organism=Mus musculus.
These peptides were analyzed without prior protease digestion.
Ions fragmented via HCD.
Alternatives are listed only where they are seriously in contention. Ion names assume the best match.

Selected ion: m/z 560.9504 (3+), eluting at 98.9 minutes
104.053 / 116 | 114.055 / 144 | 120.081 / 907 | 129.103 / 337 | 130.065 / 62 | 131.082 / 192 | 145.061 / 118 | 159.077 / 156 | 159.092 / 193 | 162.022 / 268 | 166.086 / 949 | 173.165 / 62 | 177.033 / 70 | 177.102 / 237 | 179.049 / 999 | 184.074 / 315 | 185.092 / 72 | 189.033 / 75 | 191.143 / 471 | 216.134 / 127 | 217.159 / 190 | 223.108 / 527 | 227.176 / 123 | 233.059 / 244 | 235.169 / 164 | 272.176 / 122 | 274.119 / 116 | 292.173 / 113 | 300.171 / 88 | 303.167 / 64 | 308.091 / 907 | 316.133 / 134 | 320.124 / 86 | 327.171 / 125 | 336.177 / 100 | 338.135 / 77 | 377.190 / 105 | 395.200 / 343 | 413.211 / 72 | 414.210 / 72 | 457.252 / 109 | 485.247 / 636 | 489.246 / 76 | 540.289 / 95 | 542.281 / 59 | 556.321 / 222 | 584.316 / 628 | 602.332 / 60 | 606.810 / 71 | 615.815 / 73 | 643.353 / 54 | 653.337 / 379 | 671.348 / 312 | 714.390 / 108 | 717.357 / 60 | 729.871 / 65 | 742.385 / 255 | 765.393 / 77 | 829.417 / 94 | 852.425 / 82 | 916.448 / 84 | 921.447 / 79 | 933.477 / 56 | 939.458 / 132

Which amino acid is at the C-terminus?
Phenylalanine, symbol F.

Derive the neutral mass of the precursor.
Multiplying (m/z − 1.00728) by 3 gives a neutral mass of 1679.829 Da.

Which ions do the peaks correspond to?
y1 +F	166.086
y2 +G	223.108
y3 +D	338.135
y6 +KWL	765.393
y7 +S	852.425
y8 +S	939.458
b1 +[Acetyl]-A	114.055
b4 +GRS	414.210
b5 +A	485.247
b6 +V	584.316
b7 +S	671.348
b7++	336.177
b8 +A	742.385
b9 +S	829.417
b10 +S	916.448
b12++ +KW	615.815
b14++ +LD	729.871
y3-H2O	320.124
y8-H2O	921.447
b7-H2O	653.337
b7-H2O++	327.171
b12-H2O++	606.810
a5	457.252
a6	556.321
a7	643.353
a8	714.390
internal SA-CO	131.082
internal SA	159.077
internal SK	216.134
internal WL-CO	272.176
internal WL	300.171
internal SSK	303.167
internal SSKW	489.246
immonium F	120.081
immonium W	159.092

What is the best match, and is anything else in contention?
[Acetyl]-AGRSAVSASSKWLDGF
Chance of being right: 99%

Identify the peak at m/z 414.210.
The peak at m/z 414.210 belongs to b4, i.e. the first 4 residues (AGRS), charge 1+.

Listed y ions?
y1, y2, y3, y6, y7 and y8.